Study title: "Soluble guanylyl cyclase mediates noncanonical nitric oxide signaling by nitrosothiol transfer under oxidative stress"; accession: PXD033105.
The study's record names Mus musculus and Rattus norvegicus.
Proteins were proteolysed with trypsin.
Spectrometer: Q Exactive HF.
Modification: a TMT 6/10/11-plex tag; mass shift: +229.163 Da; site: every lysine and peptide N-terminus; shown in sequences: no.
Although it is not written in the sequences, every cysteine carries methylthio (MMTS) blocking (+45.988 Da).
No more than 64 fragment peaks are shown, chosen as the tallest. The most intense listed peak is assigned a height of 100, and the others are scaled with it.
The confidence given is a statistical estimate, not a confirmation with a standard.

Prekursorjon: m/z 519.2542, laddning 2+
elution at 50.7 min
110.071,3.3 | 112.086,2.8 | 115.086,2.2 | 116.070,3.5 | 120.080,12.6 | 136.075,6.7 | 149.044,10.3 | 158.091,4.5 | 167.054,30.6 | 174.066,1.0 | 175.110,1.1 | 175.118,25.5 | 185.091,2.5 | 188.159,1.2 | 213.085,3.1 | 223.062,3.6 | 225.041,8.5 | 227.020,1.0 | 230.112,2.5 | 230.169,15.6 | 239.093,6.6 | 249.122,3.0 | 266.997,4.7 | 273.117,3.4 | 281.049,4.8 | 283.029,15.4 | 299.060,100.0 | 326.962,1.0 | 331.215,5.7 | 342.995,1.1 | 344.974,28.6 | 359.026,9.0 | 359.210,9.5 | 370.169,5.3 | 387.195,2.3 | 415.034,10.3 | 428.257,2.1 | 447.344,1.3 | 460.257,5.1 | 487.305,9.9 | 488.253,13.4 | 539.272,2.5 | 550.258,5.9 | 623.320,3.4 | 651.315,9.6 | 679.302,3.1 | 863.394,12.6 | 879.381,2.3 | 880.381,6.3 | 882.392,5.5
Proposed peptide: EEGGSSSR
Chance of being right: 0.85
PTMs: only the fixed ones; Theoretical neutral mass: 1036.4988 Da; Intensity explained: 24%; Bond coverage: 3 of 7; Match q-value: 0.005; Precursor neutral mass: 1036.494 Da
Labelled peaks: {"immonium R-NH3": 112.086, "y1-NH3": 158.091, "y1": 175.118, "whole tag": 230.169, "a1": 331.215, "b1": 359.210, "a2": 460.257, "b2": 488.253, "y6": 550.258, "y7": 679.302, "b7": 863.394}